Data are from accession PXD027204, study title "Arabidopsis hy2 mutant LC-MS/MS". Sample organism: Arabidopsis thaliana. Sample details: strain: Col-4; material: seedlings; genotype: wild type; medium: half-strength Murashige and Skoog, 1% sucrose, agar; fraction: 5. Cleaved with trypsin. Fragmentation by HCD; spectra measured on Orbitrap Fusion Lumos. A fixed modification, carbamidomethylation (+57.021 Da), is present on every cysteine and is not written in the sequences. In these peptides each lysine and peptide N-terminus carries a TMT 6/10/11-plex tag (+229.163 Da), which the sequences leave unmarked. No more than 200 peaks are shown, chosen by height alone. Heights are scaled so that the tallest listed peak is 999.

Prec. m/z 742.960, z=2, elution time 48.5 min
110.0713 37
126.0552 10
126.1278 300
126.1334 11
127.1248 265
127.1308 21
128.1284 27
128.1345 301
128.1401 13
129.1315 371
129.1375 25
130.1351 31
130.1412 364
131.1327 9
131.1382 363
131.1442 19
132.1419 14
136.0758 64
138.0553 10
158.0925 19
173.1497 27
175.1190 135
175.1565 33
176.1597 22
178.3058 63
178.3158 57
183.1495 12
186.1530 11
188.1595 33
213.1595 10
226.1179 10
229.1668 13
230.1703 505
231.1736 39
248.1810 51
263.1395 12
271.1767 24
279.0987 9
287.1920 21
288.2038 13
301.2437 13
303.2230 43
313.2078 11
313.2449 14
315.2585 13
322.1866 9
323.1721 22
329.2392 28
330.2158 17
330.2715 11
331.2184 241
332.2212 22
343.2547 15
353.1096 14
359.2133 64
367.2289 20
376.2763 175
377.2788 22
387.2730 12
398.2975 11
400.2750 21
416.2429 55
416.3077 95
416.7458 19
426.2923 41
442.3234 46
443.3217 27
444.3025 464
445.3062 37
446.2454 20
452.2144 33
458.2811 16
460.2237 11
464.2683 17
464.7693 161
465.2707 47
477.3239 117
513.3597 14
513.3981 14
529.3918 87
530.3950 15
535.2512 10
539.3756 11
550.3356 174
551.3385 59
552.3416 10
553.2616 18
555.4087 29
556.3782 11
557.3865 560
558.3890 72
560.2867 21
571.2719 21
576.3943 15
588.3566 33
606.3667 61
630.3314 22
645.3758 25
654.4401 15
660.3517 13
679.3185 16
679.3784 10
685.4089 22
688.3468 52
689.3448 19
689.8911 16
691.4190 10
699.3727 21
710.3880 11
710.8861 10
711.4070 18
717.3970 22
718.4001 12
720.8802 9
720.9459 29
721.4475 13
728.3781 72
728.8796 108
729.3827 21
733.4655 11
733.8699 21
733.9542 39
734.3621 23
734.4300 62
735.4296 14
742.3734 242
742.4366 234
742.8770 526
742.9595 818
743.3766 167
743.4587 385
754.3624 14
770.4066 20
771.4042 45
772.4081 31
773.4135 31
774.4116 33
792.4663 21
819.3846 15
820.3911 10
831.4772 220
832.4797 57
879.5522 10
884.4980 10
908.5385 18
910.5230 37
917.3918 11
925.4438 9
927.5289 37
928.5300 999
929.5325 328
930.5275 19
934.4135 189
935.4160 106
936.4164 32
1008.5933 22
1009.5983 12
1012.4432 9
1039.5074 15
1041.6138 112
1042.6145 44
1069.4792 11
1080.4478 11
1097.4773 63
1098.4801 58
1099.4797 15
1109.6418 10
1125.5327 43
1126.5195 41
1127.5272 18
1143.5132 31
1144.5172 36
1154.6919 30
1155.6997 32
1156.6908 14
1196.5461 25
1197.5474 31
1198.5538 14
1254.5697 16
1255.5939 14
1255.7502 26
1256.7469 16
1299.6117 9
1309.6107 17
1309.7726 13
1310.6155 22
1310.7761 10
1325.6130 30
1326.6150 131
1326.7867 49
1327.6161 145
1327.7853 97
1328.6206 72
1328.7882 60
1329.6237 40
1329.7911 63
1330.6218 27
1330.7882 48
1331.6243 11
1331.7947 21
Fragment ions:
y1 +K	376.2763
y2 +T	477.3239
y3 +E	606.3667
y4 +Q	734.4300
y5 +P	831.4772
y5^2	416.2429
y6 +P	928.5300
y6^2	464.7693
y7 +L	1041.6138
y8 +I	1154.6919
b1 +T	331.2184
b2 +I	444.3025
b3 +L	557.3865
b4 +P	654.4401
b6 +PQ	879.5522
b7 +E	1008.5933
b8 +T	1109.6418
y3-H2O	588.3566
y4-NH3	717.3970
y6-H2O	910.5230
b2-H2O	426.2923
b3-H2O	539.3756
a1	303.2230
a2	416.3077
a3	529.3918
precursor-H2O^2	733.9542
precursor^2	742.9595
int PQ	226.1179
int PPQ	323.1721
int PPQE	452.2144
int PPQET	553.2616
whole tag	230.1703
reporter ion	126.1278
reporter ion	126.1334
reporter ion	127.1248
reporter ion	127.1308
reporter ion	128.1284
reporter ion	128.1345
reporter ion	128.1401
reporter ion	129.1315
reporter ion	129.1375
reporter ion	130.1351
reporter ion	130.1412
reporter ion	131.1327
reporter ion	131.1382
reporter ion	131.1442
reporter ion 13C	132.1419
whole tag 13C	231.1736
b1 13C	332.2212
y1 13C	377.2788
y5^2 13C	416.7458
b2 13C	445.3062
y6^2 13C	465.2707
a3 13C	530.3950
b3 13C	558.3890
y4-NH3 13C	718.4001
y4 13C	735.4296
precursor^2 13C	743.4587
y5 13C	832.4797
y6 13C	929.5325
y6 13C2	930.5275
b7 13C	1009.5983
y7 13C	1042.6145
y8 13C	1155.6997
Ranking:
- TILPPQETK 99%
Elemental formula: C62[13C]8H119N13[15N]2O19; Matched intensity: 62%
Likely co-fragmented peptide: ESNQMDYVIR, 2+, precursor 742.37. Ions: y1 175.1190, y2 288.2038, y3 387.2730, b2 446.2454, y4 550.3356, b3 560.2867, b4 688.3468, b5 819.3846, b6 934.4135, b7 1097.4773, y9 1125.5327, b8 1196.5461